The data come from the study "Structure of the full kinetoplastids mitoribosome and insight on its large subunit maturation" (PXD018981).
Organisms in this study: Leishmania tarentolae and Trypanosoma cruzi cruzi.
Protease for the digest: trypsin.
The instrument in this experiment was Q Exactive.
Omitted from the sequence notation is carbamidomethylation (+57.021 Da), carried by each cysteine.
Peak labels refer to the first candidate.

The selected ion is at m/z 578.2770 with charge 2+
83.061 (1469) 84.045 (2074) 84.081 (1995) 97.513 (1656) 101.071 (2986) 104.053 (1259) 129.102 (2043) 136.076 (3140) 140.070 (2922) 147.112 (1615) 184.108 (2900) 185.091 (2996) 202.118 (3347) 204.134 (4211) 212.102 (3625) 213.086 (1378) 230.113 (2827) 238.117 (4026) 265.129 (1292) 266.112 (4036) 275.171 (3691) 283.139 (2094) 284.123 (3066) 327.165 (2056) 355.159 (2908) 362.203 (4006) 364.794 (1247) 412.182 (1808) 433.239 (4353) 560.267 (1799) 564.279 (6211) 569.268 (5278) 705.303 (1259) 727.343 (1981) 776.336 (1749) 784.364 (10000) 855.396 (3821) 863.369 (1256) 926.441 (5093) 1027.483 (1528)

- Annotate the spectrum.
  784.364	y8
564.279	y6
569.268	p-H2O++
926.441	y10
433.239	y5
204.134	y2
362.203	y4
855.396	y9
275.171	y3
212.102	b2-H2O
202.118	a2
136.076	imm Y
284.123	b3-NH3
101.071	a1
355.159	b4-NH3
230.113	b2
283.139	b3-H2O
84.045	imm Q-NH3
129.102	y1-H2O
84.081	imm K-NH3
727.343	y7
412.182	b5-NH3
776.336	b8-H2O
147.112	y1
1027.483	y11
213.086	b2-NH3
104.053	imm M
705.303	b7-H2O
863.369	b9-H2O

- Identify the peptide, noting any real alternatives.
  QTAAGYMASAGK, almost certain

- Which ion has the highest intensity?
  At m/z 784.364 the ion is y8, which denotes the last 8 residues (GYMASAGK), charge 1+.

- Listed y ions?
  y1, y2, y3, y4, y5, y6, y7, y8, y9, y10 and y11.

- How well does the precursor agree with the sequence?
  From the calculated m/z, 578.2768, an error of +0.4 ppm follows.

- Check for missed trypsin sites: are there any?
  No missed cleavages.